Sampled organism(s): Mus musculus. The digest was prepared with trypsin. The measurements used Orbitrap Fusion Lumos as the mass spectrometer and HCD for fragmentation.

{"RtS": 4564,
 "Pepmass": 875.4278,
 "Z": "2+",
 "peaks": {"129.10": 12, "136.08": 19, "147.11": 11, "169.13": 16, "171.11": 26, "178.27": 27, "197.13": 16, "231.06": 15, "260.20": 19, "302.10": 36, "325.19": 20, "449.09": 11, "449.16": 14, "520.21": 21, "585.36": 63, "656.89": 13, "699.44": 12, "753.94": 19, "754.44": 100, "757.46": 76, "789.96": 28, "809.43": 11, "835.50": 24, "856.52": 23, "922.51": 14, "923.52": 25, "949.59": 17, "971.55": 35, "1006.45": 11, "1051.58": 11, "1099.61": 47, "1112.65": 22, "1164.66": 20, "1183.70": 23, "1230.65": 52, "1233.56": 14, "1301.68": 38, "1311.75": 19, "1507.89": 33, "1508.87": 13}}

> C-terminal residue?
R, that is, arginine.

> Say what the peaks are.
757.46,y7+
856.52,y8+
971.55,y9+
1099.61,y10+
1230.65,y11+
1301.68,y12+
231.06,b2+
302.10,b3+
449.16,b4+
520.21,b5+

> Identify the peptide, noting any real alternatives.
#1 DDAFAMQDVPLSSVVR - almost certain, 99%

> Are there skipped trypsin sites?
Missed sites: 0.

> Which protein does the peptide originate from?
Large ribosomal subunit protein uL11m (Mrpl11, Q9CQF0), residues 127 to 142.

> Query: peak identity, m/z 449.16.
m/z 449.16 is b4+: the first 4 residues (DDAF), charge 1+.

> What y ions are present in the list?
y7, y8, y9, y10, y11 and y12.